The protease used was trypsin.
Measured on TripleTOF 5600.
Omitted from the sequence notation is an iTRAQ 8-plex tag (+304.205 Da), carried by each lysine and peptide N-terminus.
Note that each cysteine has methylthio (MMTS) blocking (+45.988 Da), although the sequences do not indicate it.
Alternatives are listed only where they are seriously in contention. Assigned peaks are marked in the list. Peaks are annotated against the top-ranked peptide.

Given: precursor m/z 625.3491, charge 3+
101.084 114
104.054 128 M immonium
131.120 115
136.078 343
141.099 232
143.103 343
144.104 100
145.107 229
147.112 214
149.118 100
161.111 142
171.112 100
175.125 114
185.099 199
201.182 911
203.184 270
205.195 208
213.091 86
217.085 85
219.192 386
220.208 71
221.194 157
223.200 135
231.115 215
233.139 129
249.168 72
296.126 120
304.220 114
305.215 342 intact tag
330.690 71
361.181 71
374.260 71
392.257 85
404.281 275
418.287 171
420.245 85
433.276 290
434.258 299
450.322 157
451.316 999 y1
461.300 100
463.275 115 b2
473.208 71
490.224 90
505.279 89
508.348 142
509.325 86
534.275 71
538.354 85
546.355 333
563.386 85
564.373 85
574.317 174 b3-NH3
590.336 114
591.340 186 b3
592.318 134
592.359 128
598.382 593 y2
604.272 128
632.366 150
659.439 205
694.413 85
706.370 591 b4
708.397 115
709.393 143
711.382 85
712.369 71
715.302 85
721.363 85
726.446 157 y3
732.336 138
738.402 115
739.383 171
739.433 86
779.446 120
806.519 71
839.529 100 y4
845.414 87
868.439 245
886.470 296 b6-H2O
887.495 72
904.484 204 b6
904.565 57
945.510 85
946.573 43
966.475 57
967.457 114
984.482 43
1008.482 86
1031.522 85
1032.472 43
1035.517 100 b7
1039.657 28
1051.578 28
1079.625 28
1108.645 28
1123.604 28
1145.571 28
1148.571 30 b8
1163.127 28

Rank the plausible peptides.
  SAQDPTMLQFK: near certain